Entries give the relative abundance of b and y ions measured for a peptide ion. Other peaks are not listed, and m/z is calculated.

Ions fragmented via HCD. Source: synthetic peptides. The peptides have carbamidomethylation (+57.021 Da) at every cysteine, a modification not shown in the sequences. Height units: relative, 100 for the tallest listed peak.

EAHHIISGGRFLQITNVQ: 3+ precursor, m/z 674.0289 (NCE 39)
147.076	100	y1
246.145	8	y2
338.146	49	b3
475.205	34	b4
588.289	20	b5
603.312	6	b11²⁺
659.854	13	b12²⁺
660.357	9	y12²⁺
701.373	8	b6
702.378	4	y6
723.884	30	b13²⁺
780.426	6	b14²⁺
788.405	4	b7
815.462	5	y7
887.971	4	b16²⁺

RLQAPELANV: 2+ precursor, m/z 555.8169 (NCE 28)
118.086	10	y1
232.129	38	y2
283.674	4	b5²⁺
303.166	3	y3
348.195	8	b6²⁺
398.251	9	b3
404.737	19	b7²⁺
440.256	20	b8²⁺
469.288	29	b4
497.277	3	b9²⁺
642.346	5	y6
695.383	99	b6
808.468	61	b7
879.505	100	b8
993.548	21	b9

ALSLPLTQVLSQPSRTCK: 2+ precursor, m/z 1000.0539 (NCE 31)
147.113	1	y1
185.128	15	b2
272.160	50	b3
307.143	5	y2
385.245	4	b4
408.191	4	y3
482.297	1	b5
564.292	2	y4
702.867	8	y12²⁺
748.377	52	y6
807.935	100	y14²⁺
824.488	2	b8
864.477	15	y15²⁺
876.436	15	y7
907.993	14	y16²⁺
923.556	5	b9
963.468	39	y8
1076.552	37	y9
1175.620	24	y10
1303.679	17	y11
1404.726	15	y12
1517.810	5	y13
1614.863	31	y14

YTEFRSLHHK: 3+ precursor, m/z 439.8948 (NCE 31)
147.113	9	y1
265.118	6	b2
284.172	23	y2
421.231	4	y3
462.762	23	y7²⁺
527.283	43	y8²⁺
577.807	100	y9²⁺
621.347	2	y5
897.446	3	b7
1034.505	5	b8

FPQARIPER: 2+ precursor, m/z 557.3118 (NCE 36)
175.119	100	y1
245.128	9	b2
304.162	3	y2
335.703	1	y5²⁺
371.222	4	y6²⁺
373.187	5	b3
401.214	29	y3
405.735	2	b7²⁺
435.251	6	y7²⁺
444.224	3	b4
470.256	1	b8²⁺
483.778	50	y8²⁺
514.298	18	y4
600.325	18	b5
670.399	1	y5
713.409	10	b6
741.437	3	y6
810.462	9	b7
869.495	4	y7
939.505	44	b8
966.548	1	y8

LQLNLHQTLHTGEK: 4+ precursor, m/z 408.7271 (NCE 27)
147.113	23	y1
217.616	1	y4²⁺
242.150	39	b2
276.155	3	y2
286.145	20	y5²⁺
333.177	16	y3
342.687	3	y6²⁺
350.849	7	y9³⁺
355.234	1	b3
360.214	1	b6²⁺
388.544	7	y10³⁺
393.211	6	y7²⁺
426.558	25	y11³⁺
434.225	44	y4
457.241	14	y8²⁺
464.253	100	y12³⁺
469.277	2	b4
474.767	2	b8²⁺
495.932	33	b13³⁺
506.939	7	y13³⁺
525.770	86	y9²⁺
571.283	31	y5
582.312	30	y10²⁺
599.838	1	b10²⁺
639.333	46	y11²⁺
684.367	7	y6
695.875	8	y12²⁺
743.394	1	b13²⁺
785.415	13	y7
913.474	14	y8
948.526	1	b8
1050.533	2	y9

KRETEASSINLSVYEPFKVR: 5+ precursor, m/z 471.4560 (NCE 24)
175.119	2	y1
323.705	8	y5²⁺
346.531	4	y8³⁺
372.860	2	b10³⁺
375.541	4	y9³⁺
388.227	3	y6²⁺
401.706	3	b7²⁺
413.236	3	y10³⁺
439.565	4	b12³⁺
445.222	39	b8²⁺
451.250	2	y11³⁺
469.758	44	y7²⁺
501.764	27	b9²⁺
519.293	54	y8²⁺
558.786	80	b10²⁺
562.809	100	y9²⁺
615.328	11	b11²⁺
619.351	25	y10²⁺
646.404	20	y5
658.844	2	b12²⁺
676.372	11	y11²⁺
775.446	5	y6
802.405	2	b7
889.437	3	b8
938.509	6	y7